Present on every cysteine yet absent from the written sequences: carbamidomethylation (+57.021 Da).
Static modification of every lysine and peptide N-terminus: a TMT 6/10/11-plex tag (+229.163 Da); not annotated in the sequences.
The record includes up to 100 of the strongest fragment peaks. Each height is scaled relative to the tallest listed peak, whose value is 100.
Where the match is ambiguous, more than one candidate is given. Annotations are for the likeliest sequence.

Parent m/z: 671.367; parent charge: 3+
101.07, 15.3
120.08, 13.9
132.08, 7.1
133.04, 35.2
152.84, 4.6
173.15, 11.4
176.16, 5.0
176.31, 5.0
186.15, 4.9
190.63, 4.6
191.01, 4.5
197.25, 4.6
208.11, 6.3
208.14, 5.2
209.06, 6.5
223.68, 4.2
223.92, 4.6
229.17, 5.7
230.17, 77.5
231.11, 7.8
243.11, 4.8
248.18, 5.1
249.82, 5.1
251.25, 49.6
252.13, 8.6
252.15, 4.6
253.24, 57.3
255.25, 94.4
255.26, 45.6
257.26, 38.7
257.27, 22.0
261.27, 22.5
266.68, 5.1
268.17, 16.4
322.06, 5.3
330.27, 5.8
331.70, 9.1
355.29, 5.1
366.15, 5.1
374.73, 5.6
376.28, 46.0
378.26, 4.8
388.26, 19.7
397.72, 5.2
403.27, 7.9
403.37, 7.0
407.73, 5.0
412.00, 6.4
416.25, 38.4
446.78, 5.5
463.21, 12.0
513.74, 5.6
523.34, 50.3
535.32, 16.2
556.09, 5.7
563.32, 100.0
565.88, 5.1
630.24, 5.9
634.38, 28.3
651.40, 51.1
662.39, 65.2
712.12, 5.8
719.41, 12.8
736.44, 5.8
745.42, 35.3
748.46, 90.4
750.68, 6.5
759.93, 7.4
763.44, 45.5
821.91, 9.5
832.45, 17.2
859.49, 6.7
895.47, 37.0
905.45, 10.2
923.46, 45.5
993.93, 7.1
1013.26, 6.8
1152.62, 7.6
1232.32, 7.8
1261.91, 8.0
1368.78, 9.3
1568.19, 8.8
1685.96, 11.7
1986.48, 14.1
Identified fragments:
y1 +K: 376.28
y2 +F: 523.34
y3 +Q: 651.40
y4 +P: 748.46
y4^2+: 374.73
b1 +W: 416.25
b2 +F: 563.32
b3 +V: 662.39
b4 +T: 763.44
b5 +C: 923.46
y3-NH3: 634.38
y5-NH3: 859.49
b4-H2O: 745.42
b5-H2O: 905.45
a1: 388.26
a2: 535.32
a5: 895.47
internal NQ: 243.11
imm(Q): 101.07
imm(F): 120.08
imm(C(cam)): 133.04
whole tag: 230.17
Proposed sequence: WFVTCVNQPQFK (0.99)
Modified residues: only the fixed ones; Backbone bonds with an ion: 9 of 11; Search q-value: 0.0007; Protein match: Eukaryotic translation elongation factor 1 gamma (A0A3Q2GQB4); Position in protein: 168-179; Species: Cyprinodon variegatus; Neutral mass: 2011.079 Da; Stretches of unproven order: V6-Q8

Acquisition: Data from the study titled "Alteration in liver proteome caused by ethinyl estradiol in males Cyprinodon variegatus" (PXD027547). The biological source of the sample is Cyprinodon variegatus. Sample conditions: run type: fraction series; material: liver; sex: male; TMT mix: 5 ethinyl estradiol 100 ng/L pools and 5 solvent control (DMSO) pools; time: 7 days exposure. For digestion, trypsin was used. Instrument used: LTQ Orbitrap Elite.